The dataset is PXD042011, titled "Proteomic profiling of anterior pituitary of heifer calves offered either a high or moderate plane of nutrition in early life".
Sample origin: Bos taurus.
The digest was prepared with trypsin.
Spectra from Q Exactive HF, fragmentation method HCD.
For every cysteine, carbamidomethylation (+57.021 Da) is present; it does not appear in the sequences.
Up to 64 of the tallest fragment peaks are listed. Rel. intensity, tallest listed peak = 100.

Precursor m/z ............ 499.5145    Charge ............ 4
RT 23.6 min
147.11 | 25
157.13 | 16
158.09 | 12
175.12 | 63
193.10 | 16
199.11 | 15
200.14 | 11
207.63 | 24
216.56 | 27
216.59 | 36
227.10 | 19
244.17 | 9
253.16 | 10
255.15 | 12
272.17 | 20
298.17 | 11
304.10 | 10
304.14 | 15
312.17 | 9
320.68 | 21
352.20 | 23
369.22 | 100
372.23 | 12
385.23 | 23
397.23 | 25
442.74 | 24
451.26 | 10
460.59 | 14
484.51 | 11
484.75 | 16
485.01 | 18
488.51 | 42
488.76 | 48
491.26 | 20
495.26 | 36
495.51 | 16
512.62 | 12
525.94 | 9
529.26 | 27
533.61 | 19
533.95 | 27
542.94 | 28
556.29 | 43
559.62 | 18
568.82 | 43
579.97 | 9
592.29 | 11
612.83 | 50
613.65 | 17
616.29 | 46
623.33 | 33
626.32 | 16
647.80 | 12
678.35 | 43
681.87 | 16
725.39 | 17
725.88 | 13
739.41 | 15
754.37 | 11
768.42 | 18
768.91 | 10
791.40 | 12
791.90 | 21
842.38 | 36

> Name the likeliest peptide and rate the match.
* TRRPEMLLRPESCPPR, 0.99

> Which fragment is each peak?
- y1, 175.12
- y2, 272.17
- y3, 369.22
- y4, 529.26
- y5, 616.29
- y7, 842.38
- y9++, 556.29
- y10++, 612.83
- y11++, 678.35
- y13++, 791.40
- y14+++, 579.97
- b3++, 207.63
- b5++, 320.68
- b7++, 442.74
- b9+++, 385.23
- b11+++, 460.59
- b13+++, 542.94
- y1-NH3, 158.09
- y2-NH3, 255.15
- y3-NH3, 352.20
- b3-NH3, 397.23
- b5-NH3, 623.33
- b5-NH3++, 312.17
- b6-NH3, 754.37
- b9-NH3++, 568.82
- b11-NH3++, 681.87
- b12-NH3++, 725.39
- precursor-NH3++++, 495.26
- PE-CO internal, 199.11
- PE internal, 227.10
- precursor-NH3++++ isotope, 495.51
- y13++ isotope, 791.90